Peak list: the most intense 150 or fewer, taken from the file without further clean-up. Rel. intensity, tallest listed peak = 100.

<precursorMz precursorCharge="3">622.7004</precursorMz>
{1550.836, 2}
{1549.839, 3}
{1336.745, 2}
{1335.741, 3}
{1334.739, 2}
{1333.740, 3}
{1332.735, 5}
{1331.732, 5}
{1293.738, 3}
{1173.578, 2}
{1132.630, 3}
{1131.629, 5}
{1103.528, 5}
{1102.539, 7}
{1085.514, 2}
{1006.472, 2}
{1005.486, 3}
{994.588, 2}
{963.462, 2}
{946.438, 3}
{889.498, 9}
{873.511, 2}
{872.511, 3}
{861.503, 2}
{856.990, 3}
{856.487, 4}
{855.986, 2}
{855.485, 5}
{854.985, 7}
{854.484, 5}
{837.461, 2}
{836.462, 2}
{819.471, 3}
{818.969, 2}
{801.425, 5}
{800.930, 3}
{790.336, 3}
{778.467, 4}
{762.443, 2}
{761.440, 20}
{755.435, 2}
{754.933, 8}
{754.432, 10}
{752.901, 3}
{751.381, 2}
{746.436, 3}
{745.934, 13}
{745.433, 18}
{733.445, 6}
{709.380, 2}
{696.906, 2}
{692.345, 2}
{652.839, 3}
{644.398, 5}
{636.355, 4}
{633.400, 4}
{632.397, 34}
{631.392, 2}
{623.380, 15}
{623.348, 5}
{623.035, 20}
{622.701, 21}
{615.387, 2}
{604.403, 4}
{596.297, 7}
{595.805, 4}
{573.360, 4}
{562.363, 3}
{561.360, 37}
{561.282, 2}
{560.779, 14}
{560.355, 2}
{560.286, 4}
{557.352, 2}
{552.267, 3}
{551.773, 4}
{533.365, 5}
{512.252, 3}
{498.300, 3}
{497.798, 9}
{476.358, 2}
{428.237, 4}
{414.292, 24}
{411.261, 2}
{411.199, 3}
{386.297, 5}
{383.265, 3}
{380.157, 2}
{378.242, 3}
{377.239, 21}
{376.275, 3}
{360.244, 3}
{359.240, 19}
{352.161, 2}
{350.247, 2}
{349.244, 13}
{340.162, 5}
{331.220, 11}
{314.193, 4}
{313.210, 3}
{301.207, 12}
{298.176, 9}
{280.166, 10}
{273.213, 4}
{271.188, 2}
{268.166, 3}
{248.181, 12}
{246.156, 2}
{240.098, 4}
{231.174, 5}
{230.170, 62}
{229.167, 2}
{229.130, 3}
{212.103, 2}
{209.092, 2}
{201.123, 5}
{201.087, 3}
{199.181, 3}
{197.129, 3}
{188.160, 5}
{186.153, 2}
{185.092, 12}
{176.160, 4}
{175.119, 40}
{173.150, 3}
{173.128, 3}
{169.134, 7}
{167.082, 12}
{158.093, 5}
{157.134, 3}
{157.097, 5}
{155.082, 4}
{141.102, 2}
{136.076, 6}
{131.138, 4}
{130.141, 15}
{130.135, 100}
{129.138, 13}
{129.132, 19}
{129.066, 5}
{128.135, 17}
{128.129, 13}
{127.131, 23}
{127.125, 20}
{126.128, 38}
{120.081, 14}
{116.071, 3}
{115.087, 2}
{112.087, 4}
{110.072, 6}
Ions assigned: 175.119 [y1 +R] | 246.156 [y2 +A] | 359.240 [y3 +L] | 994.588 [y6 +K[TMT6plex]YD] | 497.798 [y6++] | 1293.738 [y9 +ALD] | 745.433 [y11++ +PV] | 377.239 [b1 +[TMT6plex]-F] | 573.360 [b3 +PV] | 644.398 [b4 +A] | 872.511 [b6 +LD] | 615.387 [b7++ +K[TMT6plex]] | 754.432 [b9++ +YD] | 158.093 [y1-NH3] | 229.130 [y2-NH3] | 349.244 [a1] | 622.701 [parent+++] | 268.166 [internal-PVA] | 636.355 [internal-DK[TMT6plex]Y] | 751.381 [internal-DK[TMT6plex]YD] | 112.087 [immonium R-NH3] | 120.081 [immonium F] | 136.076 [immonium Y] | 230.170 [whole tag] | 126.128 [reporter ion] | 127.125 [reporter ion] | 127.131 [reporter ion] | 128.129 [reporter ion] | 128.135 [reporter ion] | 129.132 [reporter ion] | 129.138 [reporter ion] | 130.135 [reporter ion] | 130.141 [reporter ion] | 131.138 [reporter ion] | 231.174 [whole tag iso1] | 350.247 [a1 iso1] | 360.244 [y3 iso1] | 378.242 [b1 iso1] | 498.300 [y6++ iso1] | 623.035 [parent+++ iso1] | 745.934 [y11++ iso1] | 746.436 [y11++ iso2] | 754.933 [b9++ iso1] | 755.435 [b9++ iso2] | 873.511 [b6 iso1]
Candidate: [TMT6plex]-FPVALDK[TMT6plex]YDLAR
Match confidence: 0.99
Modified residues: a TMT 6/10/11-plex tag on the N-terminus and a TMT 6/10/11-plex tag on K7 | Chemical formula: C82[13C]8H142N18[15N]2O22 | Monoisotopic mass: 1865.0817 Da | Mass error: -1.2 ppm | Share of listed intensity explained: 53% | Bond coverage: 8 of 11 | Measured neutral mass: 1865.079 Da

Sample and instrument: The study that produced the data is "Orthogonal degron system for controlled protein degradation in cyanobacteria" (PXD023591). The analysed material came from Synechococcus elongatus PCC 7942 = FACHB-805. The study installs and optimizes an orthogonal degron system for inducible, controlled protein degradation in the cyanobacterium Synechococcus elongatus PCC 7942. Proteome-wide effects were assessed by TMT-labelled quantitative proteomics comparing uninduced cultures with cultures induced for 2 h and 4 h, three replicates each, all multiplexed in one run. Sample details: strain: PCC 7942; method: TMT labelling, nanoLC-MS/MS Q Exactive HF-X, HCD DDA; mixed conditions: uninduced, 2 h induced, 4 h induced degron system (3 replicates each). Protease used: trypsin.